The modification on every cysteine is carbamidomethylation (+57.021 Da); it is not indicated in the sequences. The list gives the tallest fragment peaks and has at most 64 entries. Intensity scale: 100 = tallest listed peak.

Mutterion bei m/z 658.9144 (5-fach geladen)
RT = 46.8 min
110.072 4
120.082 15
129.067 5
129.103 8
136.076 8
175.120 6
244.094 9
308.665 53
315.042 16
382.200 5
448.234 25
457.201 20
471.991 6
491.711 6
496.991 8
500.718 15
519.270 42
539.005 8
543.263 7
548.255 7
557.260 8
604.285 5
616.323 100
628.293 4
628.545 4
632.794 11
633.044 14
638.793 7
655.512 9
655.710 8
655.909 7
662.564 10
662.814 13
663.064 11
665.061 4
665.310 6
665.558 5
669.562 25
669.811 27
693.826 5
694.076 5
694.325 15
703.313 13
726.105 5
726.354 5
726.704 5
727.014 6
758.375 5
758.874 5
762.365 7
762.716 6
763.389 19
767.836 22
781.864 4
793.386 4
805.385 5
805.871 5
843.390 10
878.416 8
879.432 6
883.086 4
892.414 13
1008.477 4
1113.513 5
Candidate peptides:
- AGDFHRNDSIYEELQKHDKEDFPASWR (secure)
Mods: none; Elemental formula: C145H208N42O47; Theoretical neutral mass: 3289.5177 Da; Explained intensity: 64%; Cleavages seen: 16 of 26; Organism: Homo sapiens
Peaks accounted for: 616.323 (y5) | 308.665 (y5 2+) | 519.270 (y4) | 448.234 (y3) | 767.836 (b13 2+) | 457.201 (b8 2+) | 763.389 (y6) | 694.325 (y11 2+) | 120.082 (immonium F) | 500.718 (b9 2+) | 892.414 (b22 3+) | 703.313 (b12 2+) | 843.390 (b21 3+) | 244.094 (b3) | 655.512 (parent-NH3 5+) | 136.076 (immonium Y) | 557.260 (b10 2+) | 878.416 (y7) | 655.710 (parent-NH3 5+ isotope) | 548.255 (b10-H2O 2+) | 638.793 (b11 2+) | 655.909 (parent-NH3 5+ 2nd isotope) | 175.120 (y1) | 491.711 (b9-H2O 2+) | 758.874 (y12 2+ isotope) | 1113.513 (b10) | 129.067 (b2) | 758.375 (y12 2+) | 382.200 (y6 2+) | 793.386 (y19 3+) | 110.072 (immonium H)

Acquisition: Sample species: Homo sapiens. Proteolysis: trypsin. Fragment ions were generated by HCD.